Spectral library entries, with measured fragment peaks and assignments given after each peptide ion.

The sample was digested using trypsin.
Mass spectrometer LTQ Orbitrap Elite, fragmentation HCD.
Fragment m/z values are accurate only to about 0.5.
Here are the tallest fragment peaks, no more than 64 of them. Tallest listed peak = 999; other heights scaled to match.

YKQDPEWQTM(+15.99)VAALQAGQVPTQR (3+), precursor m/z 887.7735
-----
(355.49 134)
(385.21 182)
(484.21 135)
(501.31 908) "y4"
(502.34 376) "y4 13C"
(516.65 145)
(535.26 179) "b4"
(536.37 142)
(546.24 210)
(600.41 351) "y5"
(601.37 160) "y5 13C"
(639.77 149)
(699.61 202)
(701.59 149)
(702.48 248)
(711.81 197) "b11(2+)"
(718.95 145)
(721.64 166)
(725.33 149)
(726.21 131)
(731.43 136)
(734.00 179)
(744.82 142)
(747.38 523) "b12(2+)"
(748.42 190)
(751.96 361)
(771.37 197)
(772.54 188)
(774.13 215)
(775.15 276)
(782.47 243)
(783.78 232)
(784.61 142)
(785.47 999) "y7"
(786.57 398) "y7 13C"
(787.92 210)
(796.71 132)
(818.30 140)
(819.36 159)
(825.61 149)
(855.45 190)
(856.54 782) "y8"
(857.51 726)
(858.53 136)
(879.81 165)
(939.14 222) "b16(2+)"
(947.45 195) "b7"
(968.69 142)
(984.56 468) "y9"
(985.49 725)
(986.60 200)
(1003.09 131)
(1031.49 135) "b18(2+)"
(1032.62 157)
(1052.71 151)
(1059.23 184)
(1075.56 163) "b8"
(1080.83 194)
(1097.58 159) "y10"
(1158.46 140)
(1168.90 273)
(1169.76 138)
(1170.75 135)
(1338.93 137) "y13"
-----
Certainty: 0.99

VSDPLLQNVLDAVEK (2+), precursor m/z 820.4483
-----
(147.16 143) "y1"
(183.12 368)
(211.15 218)
(213.11 140)
(229.11 95)
(230.13 111)
(240.10 122)
(244.08 97)
(258.02 115)
(276.23 124) "y2"
(284.08 106) "b3-18"
(300.10 94)
(302.14 140) "b3"
(311.22 123)
(324.19 194)
(326.22 205)
(327.34 109)
(339.19 231)
(375.29 102) "y3"
(395.10 130)
(399.17 175) "b4"
(411.22 94)
(423.22 106)
(426.29 179)
(439.31 102)
(446.27 146) "y4"
(452.25 142)
(474.23 119)
(476.15 89)
(482.92 89)
(484.26 189) "a5"
(494.50 112)
(498.38 91)
(512.29 167) "b5"
(513.21 87)
(523.27 103)
(526.37 130)
(561.37 100) "y5"
(608.42 115)
(625.43 239) "b6"
(626.28 107) "b6 13C"
(662.48 95)
(669.99 999) "y12(2+)"
(670.94 140)
(674.36 345) "y6"
(773.38 115) "y7"
(812.05 137)
(887.58 443) "y8"
(888.57 203) "y8 13C"
(893.42 88)
(912.25 175)
(913.23 103)
(998.56 278) "y9-17"
(1015.52 443) "y9"
(1016.56 214) "y9 13C"
(1017.51 168)
(1080.84 95)
(1128.68 377) "y10"
(1129.63 399)
(1130.74 123)
(1241.84 97) "y11"
(1242.80 172)
(1338.93 92) "y12"
(1339.82 103)
-----
Certainty: 0.99

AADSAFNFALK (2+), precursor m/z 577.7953
-----
(115.13 445) "a2"
(120.10 80) "imm. F"
(129.05 104) "y1-18"
(130.05 87)
(133.12 124)
(136.08 66)
(143.09 441) "b2"
(147.16 145) "y1"
(175.09 89)
(185.17 128)
(186.17 82)
(187.13 84)
(203.08 86)
(213.15 67)
(221.08 200)
(239.13 79)
(256.16 121)
(258.05 215) "b3"
(260.20 76) "y2"
(262.12 52)
(274.10 55)
(281.05 90)
(284.08 57)
(285.07 116)
(299.04 121)
(300.08 60)
(327.10 98) "b4-18"
(331.23 132) "y3"
(333.13 59)
(345.11 95) "b4"
(355.07 999)
(356.05 328)
(370.27 76) "y6(2+)"
(373.13 68)
(398.18 70) "b5-18"
(415.08 98)
(416.18 73) "b5"
(419.07 64)
(440.81 64)
(478.33 91) "y4"
(479.31 53)
(480.24 62)
(497.98 95)
(499.24 62)
(503.34 57)
(533.26 62)
(559.44 58)
(560.38 57)
(568.62 69)
(569.39 61)
(592.37 186) "y5"
(593.39 68) "y5 13C"
(612.48 62)
(716.40 57)
(739.45 439) "y6"
(740.40 215) "y6 13C"
(805.41 98)
(810.51 348) "y7"
(811.47 151) "y7 13C"
(897.51 321) "y8"
(898.55 174) "y8 13C"
(994.56 62) "y9-18"
(1012.53 514) "y9"
(1013.54 241) "y9 13C"
-----
Certainty: 0.99

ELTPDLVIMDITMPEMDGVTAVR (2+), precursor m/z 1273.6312
-----
(175.14 129) "y1"
(201.16 113)
(213.12 208)
(243.09 134) "b2"
(270.09 98)
(312.19 99)
(326.16 419) "b3-18"
(343.14 112)
(345.15 101) "y3"
(397.21 300)
(425.28 267)
(427.26 150)
(443.18 106)
(471.11 144)
(479.11 107)
(493.30 97)
(520.24 135)
(538.25 352) "b5-18"
(540.22 97)
(544.34 96)
(582.40 134)
(602.39 829) "y6"
(603.37 239)
(651.29 270) "b6-18"
(667.42 152)
(669.37 261) "b6"
(696.79 109)
(708.74 122)
(717.44 203) "y7"
(726.48 139)
(741.29 109)
(750.28 274)
(752.33 100)
(754.17 110)
(763.71 122)
(768.49 279) "b7"
(784.54 233)
(800.74 134)
(804.22 138)
(816.25 130)
(835.73 97)
(848.40 131) "y8"
(856.30 101)
(863.69 136)
(884.89 147)
(982.28 169)
(1074.59 999) "y10"
(1075.61 519) "y10 13C"
(1076.51 169)
(1127.51 138) "b10"
(1205.59 443) "y11"
(1306.67 315) "y12"
(1307.77 330)
(1419.79 192) "y13"
(1420.81 258)
(1534.94 270)
(1535.78 242)
(1536.76 102)
(1665.81 364) "y15"
(1666.80 361) "y15 13C"
(1667.76 113)
(1778.98 315) "y16"
(1779.97 304) "y16 13C"
(1781.08 111)
-----
Certainty: 0.99

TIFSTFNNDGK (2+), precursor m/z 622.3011
-----
(120.07 218) "imm. F"
(126.07 48)
(129.11 80) "y1-18"
(130.11 39)
(133.06 79)
(147.15 58) "y1"
(173.08 33)
(177.14 33)
(186.20 33) "y2-18"
(187.14 999) "a2"
(188.19 55)
(199.18 43)
(207.17 43)
(215.15 345) "b2"
(235.09 46)
(239.08 35)
(242.99 47)
(300.17 36)
(318.11 56)
(362.10 37)
(385.18 33)
(389.16 56)
(401.42 33)
(415.22 45) "y4-18"
(433.19 55) "y4"
(457.28 45)
(497.15 46)
(506.24 32)
(507.25 33)
(508.95 40)
(515.37 55)
(520.61 40)
(527.14 32)
(530.23 39) "y5-17"
(538.42 32)
(540.61 43)
(547.29 106) "y5"
(557.30 35)
(565.20 106)
(568.28 32)
(574.17 51)
(586.30 35)
(590.65 46)
(595.31 41)
(604.00 63)
(605.24 95)
(613.00 43)
(613.96 44)
(656.38 36)
(694.32 106) "y6"
(695.26 60) "y6 13C"
(703.73 32)
(752.56 40)
(795.51 175) "y7"
(796.51 47) "y7 13C"
(829.47 38)
(864.40 35) "y8-18"
(865.50 41)
(882.41 259) "y8"
(883.48 77) "y8 13C"
(1011.52 40) "y9-18"
(1012.46 46)
(1029.58 524) "y9"
(1030.55 236) "y9 13C"
-----
Certainty: 0.98

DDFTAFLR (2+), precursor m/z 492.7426
-----
(120.04 929) "imm. F"
(129.14 110)
(130.29 83)
(157.07 138) "y1-18"
(159.02 191)
(175.04 351) "y1"
(176.02 101)
(185.01 320)
(186.13 81)
(187.01 88)
(195.15 93)
(203.11 239) "a2"
(213.20 83)
(221.22 258)
(231.04 491) "b2"
(241.16 579)
(244.89 104)
(249.22 134)
(288.27 113) "y2"
(302.18 116)
(312.23 243)
(328.24 89)
(343.04 85)
(359.01 93)
(369.12 106)
(377.73 173)
(378.80 109)
(383.16 94)
(389.14 92)
(393.79 91)
(401.99 84)
(417.45 170)
(426.65 158)
(429.47 115)
(435.20 448) "y3"
(436.14 116) "y3 13C"
(443.12 90)
(453.33 136)
(469.26 103)
(470.39 107)
(474.34 162)
(475.11 246)
(482.41 113)
(484.35 82)
(488.36 130)
(504.49 106)
(506.32 846) "y4"
(507.34 292) "y4 13C"
(535.99 91)
(561.20 102)
(585.38 89)
(603.34 567)
(607.46 999) "y5"
(608.36 353) "y5 13C"
(617.36 97)
(644.30 126)
(674.42 806)
(675.15 162)
(678.70 98)
(736.36 100)
(745.42 291)
(746.25 87)
(754.42 344) "y6"
(755.53 147) "y6 13C"
-----
Certainty: 0.99